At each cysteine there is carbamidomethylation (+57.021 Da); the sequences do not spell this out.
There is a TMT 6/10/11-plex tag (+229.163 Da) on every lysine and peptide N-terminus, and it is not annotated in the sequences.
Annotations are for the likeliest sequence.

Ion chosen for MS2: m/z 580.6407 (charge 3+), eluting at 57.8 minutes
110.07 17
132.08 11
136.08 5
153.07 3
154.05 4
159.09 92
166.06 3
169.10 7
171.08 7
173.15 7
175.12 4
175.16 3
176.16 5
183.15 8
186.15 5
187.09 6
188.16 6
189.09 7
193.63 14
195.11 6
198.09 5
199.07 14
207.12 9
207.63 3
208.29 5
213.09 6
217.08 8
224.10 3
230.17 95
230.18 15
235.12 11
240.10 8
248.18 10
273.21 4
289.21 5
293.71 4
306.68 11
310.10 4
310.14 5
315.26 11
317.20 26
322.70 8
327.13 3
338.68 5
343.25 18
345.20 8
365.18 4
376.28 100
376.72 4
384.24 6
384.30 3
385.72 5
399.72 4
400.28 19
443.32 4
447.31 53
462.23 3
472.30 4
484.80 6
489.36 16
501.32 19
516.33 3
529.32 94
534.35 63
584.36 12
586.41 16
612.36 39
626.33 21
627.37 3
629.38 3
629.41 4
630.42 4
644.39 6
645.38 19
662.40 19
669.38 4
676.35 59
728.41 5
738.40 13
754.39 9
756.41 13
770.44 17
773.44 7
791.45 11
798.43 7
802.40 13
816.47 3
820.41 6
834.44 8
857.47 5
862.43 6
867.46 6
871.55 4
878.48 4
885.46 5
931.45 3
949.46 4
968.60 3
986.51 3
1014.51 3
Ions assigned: 376.28 = y1 +K; 447.31 = y2 +A; 534.35 = y3 +S; 662.40 = y4 +Q; 791.45 = y5 +E; 878.48 = y6 +S; 343.25 = b1 +L; 400.28 = b2 +G; 529.32 = b3 +E; 676.35 = b4 +M[Oxidation]; 862.43 = b5 +W; 949.46 = b6 +S; 516.33 = y3-H2O; 644.39 = y4-H2O; 645.38 = y4-NH3; 322.70 = y4-H2O(2+); 773.44 = y5-H2O; 612.36 = b4-CH4SO; 798.43 = b5-CH4SO; 885.46 = b6-CH4SO; 931.45 = b6-H2O; 1014.51 = b7-CH4SO; 315.26 = a1; 501.32 = a3; 834.44 = a5; 189.09 = internal SE-CO; 199.07 = internal SE-H2O; 217.08 = internal SE; 159.09 = imm(W); 230.17 = whole tag
Call: LGEM[Oxidation]WSEQSAK
Chance of being right: 0.99
Theoretical neutral mass: 1738.8966 Da
Explained intensity: 62%
Backbone bonds with an ion: 10 of 10
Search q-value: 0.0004

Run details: The material is from Homo sapiens. Experimental condition: run type: fraction series; material: cells; fraction: 5. The digestion used trypsin. Fragmentation was carried out by HCD, with Q Exactive HF as the instrument.